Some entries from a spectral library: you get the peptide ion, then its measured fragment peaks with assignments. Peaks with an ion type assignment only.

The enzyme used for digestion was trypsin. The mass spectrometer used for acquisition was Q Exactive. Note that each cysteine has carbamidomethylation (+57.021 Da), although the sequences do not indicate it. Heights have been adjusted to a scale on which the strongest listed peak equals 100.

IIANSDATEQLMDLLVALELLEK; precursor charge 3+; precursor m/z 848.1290
<peaks>
199.18/73.0% "a2+"
227.18/39.1% "b2+"
243.13/26.8% "internal LE"
276.16/16.9% "y2+"
356.22/33.6% "internal LEL"
360.16/27.6% "internal LMD"
389.24/41.5% "y3+"
502.32/23.0% "y4+"
631.37/36.1% "y5+"
744.45/19.3% "y6+"
815.49/100.0% "y7+"
914.56/92.0% "y8+"
915.45/18.6% "b9+"
1027.63/22.1% "y9+"
1028.64/26.4% "y9+ isotope"
1043.50/26.8% "b10+"
1255.75/27.6% "y11+"
</peaks>
Assignment confidence: 0.99